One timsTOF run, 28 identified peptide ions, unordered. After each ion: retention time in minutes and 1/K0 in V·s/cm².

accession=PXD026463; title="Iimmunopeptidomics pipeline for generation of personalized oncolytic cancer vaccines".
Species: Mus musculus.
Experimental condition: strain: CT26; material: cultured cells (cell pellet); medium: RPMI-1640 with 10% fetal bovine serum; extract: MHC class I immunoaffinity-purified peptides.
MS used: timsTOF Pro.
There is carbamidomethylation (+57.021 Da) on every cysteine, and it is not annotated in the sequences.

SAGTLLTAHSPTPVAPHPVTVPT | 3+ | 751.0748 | 20.0 min | 0.956
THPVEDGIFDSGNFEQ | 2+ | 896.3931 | 21.2 min | 1.114
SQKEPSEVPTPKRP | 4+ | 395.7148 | 9.9 min | 0.772
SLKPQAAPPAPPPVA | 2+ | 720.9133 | 16.3 min | 1.019
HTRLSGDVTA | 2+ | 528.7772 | 8.4 min | 0.853
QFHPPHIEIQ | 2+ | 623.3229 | 17.2 min | 0.937
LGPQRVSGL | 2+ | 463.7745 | 14.4 min | 0.810
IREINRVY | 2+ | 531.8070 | 11.8 min | 0.907
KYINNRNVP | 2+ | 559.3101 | 9.6 min | 0.911
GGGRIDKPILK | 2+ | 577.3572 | 11.9 min | 0.932
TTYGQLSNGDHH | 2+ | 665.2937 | 9.4 min | 0.998
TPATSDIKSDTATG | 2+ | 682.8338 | 11.2 min | 0.995
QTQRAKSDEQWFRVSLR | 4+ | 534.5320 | 16.8 min | 0.853
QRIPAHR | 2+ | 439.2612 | 9.6 min | 0.793
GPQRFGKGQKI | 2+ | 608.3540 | 10.0 min | 0.950
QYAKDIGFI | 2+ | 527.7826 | 20.2 min | 0.918
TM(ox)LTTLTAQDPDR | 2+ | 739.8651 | 15.8 min | 1.026
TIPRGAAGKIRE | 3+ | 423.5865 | 8.8 min | 0.789
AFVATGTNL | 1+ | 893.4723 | 20.1 min | 0.769
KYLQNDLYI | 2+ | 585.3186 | 20.5 min | 0.939
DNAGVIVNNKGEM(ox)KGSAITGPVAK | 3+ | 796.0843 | 13.4 min | 1.073
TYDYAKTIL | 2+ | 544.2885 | 19.8 min | 0.893
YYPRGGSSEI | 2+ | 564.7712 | 12.3 min | 0.893
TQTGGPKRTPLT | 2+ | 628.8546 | 8.7 min | 0.953
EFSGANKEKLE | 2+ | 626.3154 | 10.3 min | 0.970
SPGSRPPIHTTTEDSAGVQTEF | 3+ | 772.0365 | 15.9 min | 0.908
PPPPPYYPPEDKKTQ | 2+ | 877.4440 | 13.4 min | 1.143
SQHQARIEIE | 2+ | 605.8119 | 10.4 min | 0.920